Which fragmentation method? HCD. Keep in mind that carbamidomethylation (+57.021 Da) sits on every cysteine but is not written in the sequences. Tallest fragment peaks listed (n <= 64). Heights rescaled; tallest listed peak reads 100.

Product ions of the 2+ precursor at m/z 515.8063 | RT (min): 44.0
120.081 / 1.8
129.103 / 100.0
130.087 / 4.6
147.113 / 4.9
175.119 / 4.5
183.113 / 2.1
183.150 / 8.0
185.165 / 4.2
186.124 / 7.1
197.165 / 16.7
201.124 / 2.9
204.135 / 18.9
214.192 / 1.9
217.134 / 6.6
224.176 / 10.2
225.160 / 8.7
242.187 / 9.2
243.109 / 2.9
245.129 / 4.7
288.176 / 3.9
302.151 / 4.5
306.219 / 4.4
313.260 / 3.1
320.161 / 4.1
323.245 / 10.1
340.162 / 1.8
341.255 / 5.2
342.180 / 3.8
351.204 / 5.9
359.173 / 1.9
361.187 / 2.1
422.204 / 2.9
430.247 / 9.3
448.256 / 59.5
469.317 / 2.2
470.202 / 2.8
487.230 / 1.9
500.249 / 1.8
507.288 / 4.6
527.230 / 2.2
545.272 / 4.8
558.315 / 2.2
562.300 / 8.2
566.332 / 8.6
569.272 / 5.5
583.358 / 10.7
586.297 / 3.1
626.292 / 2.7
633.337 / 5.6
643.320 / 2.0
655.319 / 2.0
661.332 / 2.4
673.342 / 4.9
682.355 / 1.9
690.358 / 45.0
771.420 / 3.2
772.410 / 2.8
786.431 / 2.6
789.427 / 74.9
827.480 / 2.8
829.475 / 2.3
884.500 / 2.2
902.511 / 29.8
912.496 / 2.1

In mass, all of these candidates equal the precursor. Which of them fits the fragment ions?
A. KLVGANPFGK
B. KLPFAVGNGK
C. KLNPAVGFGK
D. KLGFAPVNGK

Answer: A, KLVGANPFGK.

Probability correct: 99%
Annotation: immonium F (120.081) | y1-H2O (129.103) | y1-NH3 (130.087) | y1 (147.113) | y2-H2O (186.124) | y2 (204.135) | a2 (214.192) | internal PF-CO (217.134) | b2-H2O (224.176) | b2-NH3 (225.160) | b2 (242.187) | internal GAN (243.109) | internal PF (245.129) | internal PFG (302.151) | a3 (313.260) | b3-H2O (323.245) | internal GANP (340.162) | b3 (341.255) | internal VGAN (342.180) | y3 (351.204) | internal NPF (359.173) | y4-H2O (430.247) | y4 (448.256) | b5 (469.317) | y5-NH3 (545.272) | y5 (562.300) | b6-NH3 (566.332) | b6 (583.358) | y6 (633.337) | y7 (690.358) | y8 (789.427) | b8 (827.480) | b9 (884.500) | y9 (902.511)